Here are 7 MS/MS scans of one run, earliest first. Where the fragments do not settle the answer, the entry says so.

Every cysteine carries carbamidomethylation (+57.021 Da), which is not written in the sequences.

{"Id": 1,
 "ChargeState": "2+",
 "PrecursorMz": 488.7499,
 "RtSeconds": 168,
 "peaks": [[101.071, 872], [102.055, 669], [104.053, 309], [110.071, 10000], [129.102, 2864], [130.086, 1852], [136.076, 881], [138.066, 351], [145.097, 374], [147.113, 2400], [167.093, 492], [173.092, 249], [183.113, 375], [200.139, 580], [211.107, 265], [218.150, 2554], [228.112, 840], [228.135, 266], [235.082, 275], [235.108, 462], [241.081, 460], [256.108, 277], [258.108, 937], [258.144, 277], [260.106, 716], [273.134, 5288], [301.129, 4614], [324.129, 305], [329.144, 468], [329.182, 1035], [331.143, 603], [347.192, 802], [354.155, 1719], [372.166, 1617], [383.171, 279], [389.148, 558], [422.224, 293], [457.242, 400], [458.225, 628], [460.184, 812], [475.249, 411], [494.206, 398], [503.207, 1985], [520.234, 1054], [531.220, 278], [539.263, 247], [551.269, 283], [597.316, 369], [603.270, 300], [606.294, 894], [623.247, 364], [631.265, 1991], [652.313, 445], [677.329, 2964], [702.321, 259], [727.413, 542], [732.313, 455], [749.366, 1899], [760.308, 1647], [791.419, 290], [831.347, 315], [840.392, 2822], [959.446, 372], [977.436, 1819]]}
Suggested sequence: INPTESTSK
P(correct): 85%
Also possible: something else (confidence 15%)
Calculated mass: 975.4873 Da; Residues whose order the peaks leave open: I1-N2, S6-S8
Peak labels: 102.055 (E immonium) | 129.102 (y1-H2O) | 130.086 (y1-NH3) | 147.113 (y1) | 200.139 (a2) | 211.107 (b2-NH3) | 228.135 (b2) | 422.224 (y4) | 551.269 (y5) | 652.313 (y6) | 749.366 (y7)

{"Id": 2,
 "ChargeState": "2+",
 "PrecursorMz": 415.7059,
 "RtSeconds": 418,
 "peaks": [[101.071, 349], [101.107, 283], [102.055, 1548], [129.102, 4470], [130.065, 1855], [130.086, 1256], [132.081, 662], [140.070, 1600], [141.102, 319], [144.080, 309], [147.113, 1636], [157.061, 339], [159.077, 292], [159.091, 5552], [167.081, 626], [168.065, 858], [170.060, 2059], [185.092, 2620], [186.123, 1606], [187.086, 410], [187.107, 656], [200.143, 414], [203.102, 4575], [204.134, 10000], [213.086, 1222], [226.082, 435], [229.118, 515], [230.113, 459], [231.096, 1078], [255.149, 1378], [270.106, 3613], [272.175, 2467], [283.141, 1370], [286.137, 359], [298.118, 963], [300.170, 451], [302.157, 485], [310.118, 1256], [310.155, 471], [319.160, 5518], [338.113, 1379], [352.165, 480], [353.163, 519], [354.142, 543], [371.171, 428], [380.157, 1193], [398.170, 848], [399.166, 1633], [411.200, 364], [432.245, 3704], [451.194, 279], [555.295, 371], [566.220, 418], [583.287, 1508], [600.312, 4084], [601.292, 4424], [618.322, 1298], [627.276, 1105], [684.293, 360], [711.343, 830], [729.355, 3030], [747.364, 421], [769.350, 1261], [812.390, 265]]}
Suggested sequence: unidentified

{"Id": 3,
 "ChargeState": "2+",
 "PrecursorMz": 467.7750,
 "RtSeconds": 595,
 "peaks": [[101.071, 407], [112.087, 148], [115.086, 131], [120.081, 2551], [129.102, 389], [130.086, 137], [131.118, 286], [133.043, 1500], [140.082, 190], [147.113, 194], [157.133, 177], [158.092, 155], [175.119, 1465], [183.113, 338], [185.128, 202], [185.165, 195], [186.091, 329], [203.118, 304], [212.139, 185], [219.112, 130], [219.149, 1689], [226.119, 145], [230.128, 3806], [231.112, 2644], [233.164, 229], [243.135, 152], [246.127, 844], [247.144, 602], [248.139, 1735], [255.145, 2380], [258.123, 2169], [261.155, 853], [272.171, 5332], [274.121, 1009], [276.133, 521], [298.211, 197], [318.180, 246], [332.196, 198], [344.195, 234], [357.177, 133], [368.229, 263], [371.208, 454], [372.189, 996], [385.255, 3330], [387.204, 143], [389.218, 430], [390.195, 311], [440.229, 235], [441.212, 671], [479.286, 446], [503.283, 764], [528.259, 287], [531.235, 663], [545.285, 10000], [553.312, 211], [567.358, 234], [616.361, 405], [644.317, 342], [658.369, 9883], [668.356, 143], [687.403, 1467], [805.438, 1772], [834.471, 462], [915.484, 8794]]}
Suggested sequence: unknown

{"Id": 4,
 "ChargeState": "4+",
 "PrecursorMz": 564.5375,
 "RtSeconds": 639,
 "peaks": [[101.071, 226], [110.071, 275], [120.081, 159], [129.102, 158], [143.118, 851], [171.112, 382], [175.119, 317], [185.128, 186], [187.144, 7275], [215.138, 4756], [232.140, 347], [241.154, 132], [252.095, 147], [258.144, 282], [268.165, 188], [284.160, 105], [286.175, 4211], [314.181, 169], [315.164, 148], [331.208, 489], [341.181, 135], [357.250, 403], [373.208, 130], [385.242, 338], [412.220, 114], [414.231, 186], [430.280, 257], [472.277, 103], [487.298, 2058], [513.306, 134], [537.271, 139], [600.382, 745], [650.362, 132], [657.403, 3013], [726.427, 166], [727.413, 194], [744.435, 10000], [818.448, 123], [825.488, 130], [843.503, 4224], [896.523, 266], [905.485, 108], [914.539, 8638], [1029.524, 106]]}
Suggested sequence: KDHAQGETPCLLSPALFQSR
P(correct): 70%
Also possible: something else (confidence 30%)
Peak labels: 101.071 (Q immonium) | 110.071 (H immonium) | 120.081 (F immonium) | 175.119 (y1) | 537.271 (y4) | 650.362 (y5) | 818.448 (y7) | 905.485 (y8)

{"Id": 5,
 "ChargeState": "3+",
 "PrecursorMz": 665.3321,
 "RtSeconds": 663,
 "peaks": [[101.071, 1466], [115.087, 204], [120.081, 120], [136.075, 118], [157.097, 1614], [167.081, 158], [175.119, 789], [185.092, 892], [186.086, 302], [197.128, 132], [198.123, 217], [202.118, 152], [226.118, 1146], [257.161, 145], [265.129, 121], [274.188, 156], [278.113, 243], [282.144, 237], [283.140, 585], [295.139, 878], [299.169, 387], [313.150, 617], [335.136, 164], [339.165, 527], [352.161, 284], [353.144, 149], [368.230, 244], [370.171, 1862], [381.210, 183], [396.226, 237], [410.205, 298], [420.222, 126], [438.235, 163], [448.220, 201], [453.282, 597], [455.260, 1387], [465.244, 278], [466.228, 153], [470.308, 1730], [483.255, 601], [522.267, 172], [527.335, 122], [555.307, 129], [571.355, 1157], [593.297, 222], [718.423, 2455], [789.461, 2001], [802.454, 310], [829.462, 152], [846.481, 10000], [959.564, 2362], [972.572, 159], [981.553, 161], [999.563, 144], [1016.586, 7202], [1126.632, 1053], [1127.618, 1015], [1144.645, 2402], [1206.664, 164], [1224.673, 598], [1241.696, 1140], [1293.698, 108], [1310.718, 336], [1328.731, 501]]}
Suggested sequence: unknown

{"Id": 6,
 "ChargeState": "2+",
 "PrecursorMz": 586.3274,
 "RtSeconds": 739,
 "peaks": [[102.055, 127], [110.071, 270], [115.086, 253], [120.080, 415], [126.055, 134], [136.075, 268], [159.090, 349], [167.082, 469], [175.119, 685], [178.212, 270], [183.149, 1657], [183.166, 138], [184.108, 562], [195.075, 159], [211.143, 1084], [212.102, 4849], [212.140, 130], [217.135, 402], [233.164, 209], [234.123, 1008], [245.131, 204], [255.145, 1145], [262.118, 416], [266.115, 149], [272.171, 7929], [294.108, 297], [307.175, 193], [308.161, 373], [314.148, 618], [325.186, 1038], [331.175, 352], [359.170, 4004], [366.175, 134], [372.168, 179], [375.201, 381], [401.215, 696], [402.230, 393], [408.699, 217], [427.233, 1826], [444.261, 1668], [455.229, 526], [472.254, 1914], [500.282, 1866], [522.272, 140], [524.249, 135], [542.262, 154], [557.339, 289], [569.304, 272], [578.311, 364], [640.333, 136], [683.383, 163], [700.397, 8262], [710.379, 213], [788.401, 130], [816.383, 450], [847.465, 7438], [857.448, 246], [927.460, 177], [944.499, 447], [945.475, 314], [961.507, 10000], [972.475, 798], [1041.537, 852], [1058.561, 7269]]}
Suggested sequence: no confident match

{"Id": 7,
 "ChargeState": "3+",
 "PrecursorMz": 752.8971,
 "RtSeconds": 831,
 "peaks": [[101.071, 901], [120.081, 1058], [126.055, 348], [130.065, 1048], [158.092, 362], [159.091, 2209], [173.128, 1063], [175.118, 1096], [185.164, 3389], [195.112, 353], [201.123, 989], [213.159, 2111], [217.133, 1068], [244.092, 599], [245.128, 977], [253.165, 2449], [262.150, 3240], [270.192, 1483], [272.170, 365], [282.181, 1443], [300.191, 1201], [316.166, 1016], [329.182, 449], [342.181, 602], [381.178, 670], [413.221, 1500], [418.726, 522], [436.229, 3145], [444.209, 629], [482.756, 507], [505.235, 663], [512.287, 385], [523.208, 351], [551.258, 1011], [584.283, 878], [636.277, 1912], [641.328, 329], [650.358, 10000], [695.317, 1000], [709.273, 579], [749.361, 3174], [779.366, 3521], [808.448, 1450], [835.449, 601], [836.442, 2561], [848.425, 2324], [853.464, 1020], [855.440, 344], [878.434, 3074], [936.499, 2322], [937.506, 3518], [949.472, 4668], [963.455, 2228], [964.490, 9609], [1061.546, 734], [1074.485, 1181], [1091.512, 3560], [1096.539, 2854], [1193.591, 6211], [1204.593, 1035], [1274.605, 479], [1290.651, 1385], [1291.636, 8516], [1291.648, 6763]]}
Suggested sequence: unidentified

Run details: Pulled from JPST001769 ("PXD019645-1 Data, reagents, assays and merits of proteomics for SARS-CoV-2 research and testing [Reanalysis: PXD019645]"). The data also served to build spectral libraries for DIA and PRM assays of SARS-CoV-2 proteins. Peptides were generated by digestion with trypsin. Mass spectrometer used: Orbitrap Fusion Lumos.